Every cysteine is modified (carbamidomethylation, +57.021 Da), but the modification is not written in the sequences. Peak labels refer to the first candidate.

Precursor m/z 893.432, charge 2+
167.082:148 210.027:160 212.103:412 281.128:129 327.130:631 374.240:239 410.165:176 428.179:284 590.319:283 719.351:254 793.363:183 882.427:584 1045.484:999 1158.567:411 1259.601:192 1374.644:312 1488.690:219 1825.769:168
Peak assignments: [(374.240, "y3"), (590.319, "y5"), (719.351, "y6"), (882.427, "y7"), (1045.484, "y8"), (1158.567, "y9"), (1259.601, "y10"), (1374.644, "y11"), (1488.690, "y12"), (793.363, "y13 2+"), (212.103, "internal PN"), (327.130, "internal PND"), (428.179, "internal PNDT")]
Peptide call: ISPNDTLYYETDNIK (prob. 0.99)
Elemental formula: C79H120N18O29
Share of listed intensity explained: 87%
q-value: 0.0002
Neutral mass: 1784.849 Da

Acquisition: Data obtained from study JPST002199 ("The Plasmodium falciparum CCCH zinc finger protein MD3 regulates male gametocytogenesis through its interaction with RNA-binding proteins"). Recorded for this sample: organism: Plasmodium falciparum. The protease used was trypsin. The technique used to fragment the peptides was HCD.